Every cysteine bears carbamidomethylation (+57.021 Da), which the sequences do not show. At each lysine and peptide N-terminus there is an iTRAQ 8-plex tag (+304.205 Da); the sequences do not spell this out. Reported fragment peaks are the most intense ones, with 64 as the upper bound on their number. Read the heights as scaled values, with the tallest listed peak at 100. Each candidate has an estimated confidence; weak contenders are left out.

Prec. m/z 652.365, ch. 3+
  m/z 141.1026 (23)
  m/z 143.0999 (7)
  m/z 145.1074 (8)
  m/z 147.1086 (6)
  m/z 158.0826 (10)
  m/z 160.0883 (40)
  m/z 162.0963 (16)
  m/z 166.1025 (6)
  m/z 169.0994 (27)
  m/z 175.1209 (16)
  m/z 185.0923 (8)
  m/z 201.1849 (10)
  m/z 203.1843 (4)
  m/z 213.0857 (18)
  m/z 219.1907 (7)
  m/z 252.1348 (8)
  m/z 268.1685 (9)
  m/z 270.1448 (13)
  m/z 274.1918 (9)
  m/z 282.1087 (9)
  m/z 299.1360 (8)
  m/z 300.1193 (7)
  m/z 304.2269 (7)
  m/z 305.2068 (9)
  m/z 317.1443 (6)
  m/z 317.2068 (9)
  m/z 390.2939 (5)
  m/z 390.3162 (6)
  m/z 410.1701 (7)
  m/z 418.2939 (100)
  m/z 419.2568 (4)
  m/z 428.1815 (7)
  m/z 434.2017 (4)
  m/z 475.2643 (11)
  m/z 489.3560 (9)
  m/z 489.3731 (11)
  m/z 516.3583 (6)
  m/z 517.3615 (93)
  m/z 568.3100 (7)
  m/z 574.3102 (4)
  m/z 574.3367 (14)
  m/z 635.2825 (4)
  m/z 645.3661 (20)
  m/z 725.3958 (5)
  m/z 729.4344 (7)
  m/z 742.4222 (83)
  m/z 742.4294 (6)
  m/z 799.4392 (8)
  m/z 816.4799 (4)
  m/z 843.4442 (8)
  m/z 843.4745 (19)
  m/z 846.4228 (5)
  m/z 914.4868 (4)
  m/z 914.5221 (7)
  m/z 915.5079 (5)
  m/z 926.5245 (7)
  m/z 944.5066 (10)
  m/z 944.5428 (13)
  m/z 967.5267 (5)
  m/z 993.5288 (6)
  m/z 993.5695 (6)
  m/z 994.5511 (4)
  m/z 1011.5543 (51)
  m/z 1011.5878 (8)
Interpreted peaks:
internal PA-CO 141.1026
internal PA 169.0994
y1 175.1209
internal PD-CO 185.0923
internal PD 213.0857
internal PAT-H2O 252.1348
internal PAV 268.1685
internal PAT 270.1448
y2 274.1918
internal PDS-H2O 282.1087
internal PDS 300.1193
b1 418.2939
internal PDSQ 428.1815
y4 475.2643
a2 489.3731
b2 517.3615
internal PAVSNV 568.3100
y5 574.3367
y6 645.3661
y7-NH3 725.3958
b4 729.4344
y7 742.4222
b5 816.4799
y8 843.4745
y9 914.5221
b6-H2O 926.5245
b6 944.5428
y10-H2O 993.5288
y10-NH3 994.5511
y10 1011.5543
Possible sequences:
1. LVPDSQPATPAVSNVR, probability 0.99
Chemical formula: C78[13C]7H143N24[15N]O27
Monoisotopic mass: 1954.0790 Da
Share of listed intensity explained: 70%
Bond coverage: 13 of 15
From protein: Structural maintenance of chromosomes flexible hinge domain-containing protein 1 (Smchd1, Q6P5D8)
Position in protein: 1492-1507
Neutral mass: 1954.073 Da

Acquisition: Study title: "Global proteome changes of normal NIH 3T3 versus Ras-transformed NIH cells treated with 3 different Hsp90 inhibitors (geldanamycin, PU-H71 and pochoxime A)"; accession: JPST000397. Taxonomy: Mus musculus. Conditions of this sample: material: cultured fibroblast cells; time: 24 h treatment; medium: DMEM with 10% fetal bovine serum; mixed in run: normal NIH-3T3 and Ras-transformed NIH-3T3 cells treated with vehicle (DMSO), geldanamycin, PU-H71 or pochoxime A. Digested with trypsin. Instrument of acquisition: TripleTOF 5600.